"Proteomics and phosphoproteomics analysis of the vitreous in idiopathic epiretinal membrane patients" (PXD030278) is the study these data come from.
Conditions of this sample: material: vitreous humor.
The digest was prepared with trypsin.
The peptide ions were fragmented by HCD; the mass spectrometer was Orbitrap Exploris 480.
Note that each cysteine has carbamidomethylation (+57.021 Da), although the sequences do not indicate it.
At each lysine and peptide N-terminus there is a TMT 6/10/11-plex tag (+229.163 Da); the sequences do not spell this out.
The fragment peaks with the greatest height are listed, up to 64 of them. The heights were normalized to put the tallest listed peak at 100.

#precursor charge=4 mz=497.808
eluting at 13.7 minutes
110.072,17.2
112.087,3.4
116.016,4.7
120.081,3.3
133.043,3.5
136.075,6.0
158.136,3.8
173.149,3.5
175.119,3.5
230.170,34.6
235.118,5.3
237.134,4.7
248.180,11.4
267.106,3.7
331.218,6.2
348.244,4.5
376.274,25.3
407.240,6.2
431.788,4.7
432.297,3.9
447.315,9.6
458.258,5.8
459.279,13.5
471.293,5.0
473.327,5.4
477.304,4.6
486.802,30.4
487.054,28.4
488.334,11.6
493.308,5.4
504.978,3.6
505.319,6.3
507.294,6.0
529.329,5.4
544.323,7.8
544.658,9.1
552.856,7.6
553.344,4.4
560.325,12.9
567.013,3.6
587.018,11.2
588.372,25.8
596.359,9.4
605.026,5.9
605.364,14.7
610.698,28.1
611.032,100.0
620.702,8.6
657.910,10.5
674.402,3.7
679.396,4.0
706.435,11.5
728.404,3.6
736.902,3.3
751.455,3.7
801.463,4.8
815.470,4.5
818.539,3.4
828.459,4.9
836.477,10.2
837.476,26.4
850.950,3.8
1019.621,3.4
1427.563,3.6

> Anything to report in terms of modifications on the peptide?
No, there is none to report.

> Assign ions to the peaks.
y1 376.274, y2 505.319, y3 2+ 431.788, y4 2+ 488.334, y5 2+ 552.856, y6 2+ 588.372, y10 3+ 553.344, b1 331.218, b2 459.279, b3 560.325, b5 2+ 407.240, y7-NH3 2+ 657.910, y8-NH3 2+ 706.435, precursor-H2O 4+ 493.308, imm R-NH3 112.087, cleaved tag 230.170

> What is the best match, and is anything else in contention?
TQTPRAELKEK
Certainty: secure

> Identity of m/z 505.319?
The ion observed at m/z 505.319 is y2. It represents the last 2 residues (EK), charge 1+.

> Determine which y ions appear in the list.
y1, y2, y3, y4, y5, y6 and y10.